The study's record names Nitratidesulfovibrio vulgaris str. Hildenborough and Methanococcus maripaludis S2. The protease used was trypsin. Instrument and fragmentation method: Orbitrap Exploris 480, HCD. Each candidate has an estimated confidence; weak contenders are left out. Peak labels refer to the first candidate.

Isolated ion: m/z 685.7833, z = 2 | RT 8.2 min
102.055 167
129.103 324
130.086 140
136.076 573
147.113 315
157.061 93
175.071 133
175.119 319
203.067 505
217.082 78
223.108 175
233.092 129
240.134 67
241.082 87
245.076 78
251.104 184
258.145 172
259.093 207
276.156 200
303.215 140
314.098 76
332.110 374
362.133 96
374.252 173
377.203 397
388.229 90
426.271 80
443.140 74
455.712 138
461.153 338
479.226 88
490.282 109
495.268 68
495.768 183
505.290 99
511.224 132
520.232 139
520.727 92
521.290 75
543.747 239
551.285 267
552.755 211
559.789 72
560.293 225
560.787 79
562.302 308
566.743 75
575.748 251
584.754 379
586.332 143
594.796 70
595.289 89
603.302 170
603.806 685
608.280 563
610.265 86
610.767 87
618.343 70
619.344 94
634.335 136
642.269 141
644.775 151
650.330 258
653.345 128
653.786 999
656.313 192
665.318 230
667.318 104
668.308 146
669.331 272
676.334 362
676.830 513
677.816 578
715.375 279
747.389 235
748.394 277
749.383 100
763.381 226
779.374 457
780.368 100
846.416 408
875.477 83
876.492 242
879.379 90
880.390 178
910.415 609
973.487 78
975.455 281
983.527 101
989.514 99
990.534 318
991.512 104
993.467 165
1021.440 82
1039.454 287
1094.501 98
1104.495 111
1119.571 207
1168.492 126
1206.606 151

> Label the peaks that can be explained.
y1 +R (175.119), y2 +K (303.215), y3 +A (374.252), y4 +M[Oxidation] (521.290), y5 +E (650.330), y6 +E (779.374), y7 +M (910.415), y7^2 (455.712), y8 +E (1039.454), y8^2 (520.232), y9 +E (1168.492), y9^2 (584.754), y10^2 +D (642.269), b2 +SD (203.067), b3 +E (332.110), b4 +E (461.153), y5-CH4SO (586.332), y6-CH4SO (715.375), y7-CH4SO (846.416), y8-CH4SO (975.455), y8-H2O (1021.440), y8-H2O^2 (511.224), y9-CH4SO (1104.495), y9-CH4SO^2 (552.755), y9-H2O^2 (575.748), y10-CH4SO^2 (610.265), b3-H2O (314.098), b4-H2O (443.140), a2 (175.071), precursor-CH4SO^2 (653.786), imm(E) (102.055), y10-CH4SO^2 M+1 (610.767)

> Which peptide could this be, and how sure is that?
SDEEMEEM[Oxidation]AKR (confidence 90%) or SDEEM[Oxidation]EEMAKR (confidence 10%)
Positional isomers that this scan does not fully resolve.

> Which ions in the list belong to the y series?
y1, y2, y3, y4, y5, y6, y7, y8, y9 and y10.